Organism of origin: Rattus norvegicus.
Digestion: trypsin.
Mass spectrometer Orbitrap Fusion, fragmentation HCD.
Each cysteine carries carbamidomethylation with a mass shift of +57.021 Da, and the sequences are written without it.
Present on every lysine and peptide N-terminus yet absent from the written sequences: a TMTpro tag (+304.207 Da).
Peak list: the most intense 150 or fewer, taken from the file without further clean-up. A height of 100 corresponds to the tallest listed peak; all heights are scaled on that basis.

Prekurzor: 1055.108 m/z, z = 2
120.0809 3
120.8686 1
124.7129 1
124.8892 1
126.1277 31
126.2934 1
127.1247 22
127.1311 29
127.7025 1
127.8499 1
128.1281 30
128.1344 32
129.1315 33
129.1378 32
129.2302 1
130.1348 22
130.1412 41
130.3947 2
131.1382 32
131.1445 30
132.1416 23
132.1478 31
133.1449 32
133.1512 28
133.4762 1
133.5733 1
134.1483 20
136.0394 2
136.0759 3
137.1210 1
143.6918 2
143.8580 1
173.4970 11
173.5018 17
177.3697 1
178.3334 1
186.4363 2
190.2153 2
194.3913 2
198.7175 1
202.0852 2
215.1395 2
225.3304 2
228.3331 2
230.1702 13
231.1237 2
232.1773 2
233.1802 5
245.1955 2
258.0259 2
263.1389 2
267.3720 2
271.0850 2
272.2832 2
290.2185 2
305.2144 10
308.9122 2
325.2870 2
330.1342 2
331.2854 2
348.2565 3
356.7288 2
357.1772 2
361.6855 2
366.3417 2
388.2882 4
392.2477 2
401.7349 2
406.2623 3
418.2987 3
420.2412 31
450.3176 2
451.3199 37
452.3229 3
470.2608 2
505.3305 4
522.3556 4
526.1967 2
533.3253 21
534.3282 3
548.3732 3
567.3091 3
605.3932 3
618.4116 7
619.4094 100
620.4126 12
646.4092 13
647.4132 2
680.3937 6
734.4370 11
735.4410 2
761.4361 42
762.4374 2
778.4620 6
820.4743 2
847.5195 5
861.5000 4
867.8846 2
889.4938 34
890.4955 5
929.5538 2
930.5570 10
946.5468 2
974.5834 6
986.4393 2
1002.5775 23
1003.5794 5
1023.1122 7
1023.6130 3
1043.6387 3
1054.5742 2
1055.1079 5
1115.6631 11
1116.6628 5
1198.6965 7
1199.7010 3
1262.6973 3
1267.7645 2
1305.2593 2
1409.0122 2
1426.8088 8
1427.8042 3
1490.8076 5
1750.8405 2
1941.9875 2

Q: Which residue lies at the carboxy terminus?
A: K, lysine.

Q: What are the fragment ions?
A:
  126.1277 tag reporter
  127.1247 tag reporter
  127.1311 tag reporter
  128.1281 tag reporter
  128.1344 tag reporter
  129.1315 tag reporter
  129.1378 tag reporter
  130.1348 tag reporter
  130.1412 tag reporter
  131.1382 tag reporter
  131.1445 tag reporter
  132.1416 tag reporter
  132.1478 tag reporter
  133.1449 tag reporter
  133.1512 tag reporter
  134.1483 tag reporter
  305.2144 cleaved tag
  357.1772 internal-LDQ
  392.2477 a1
  420.2412 b1
  451.3199 y1
  452.3229 y1 isotope
  470.2608 internal-LLDQ
  505.3305 a2
  522.3556 y2
  533.3253 b2
  534.3282 b2 isotope
  618.4116 a3
  619.4094 y3
  620.4126 y3 isotope
  646.4092 b3
  647.4132 b3 isotope
  734.4370 y4
  735.4410 y4 isotope
  761.4361 b4
  762.4374 b4 isotope
  847.5195 y5
  861.5000 a5
  889.4938 b5
  890.4955 b5 isotope
  930.5570 y6-CH4SO
  974.5834 a6
  1002.5775 b6
  1003.5794 b6 isotope
  1023.1122 precursor-CH4SO^2
  1023.6130 precursor-CH4SO^2 isotope
  1043.6387 y7-CH4SO
  1055.1079 precursor^2
  1115.6631 b7
  1116.6628 b7 isotope
  1198.6965 b8-CH4SO
  1199.7010 b8-CH4SO isotope
  1262.6973 b8
  1426.8088 b10-CH4SO
  1427.8042 b10-CH4SO isotope
  1490.8076 b10

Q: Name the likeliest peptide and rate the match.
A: DLLDQILM(+15.99)LDPAK [99%]

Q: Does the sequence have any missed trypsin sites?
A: Count: 0.

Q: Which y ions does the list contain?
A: y1, y2, y3, y4 and y5.

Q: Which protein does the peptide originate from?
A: Serine/threonine-protein kinase PRP4 homolog (Prp4k, Q5RKH1), residues 978 to 990; it is shared, with other genes numbering 1.

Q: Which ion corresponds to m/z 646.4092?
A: m/z 646.4092 represents b3, namely the first 3 residues (DLL), charge 1+.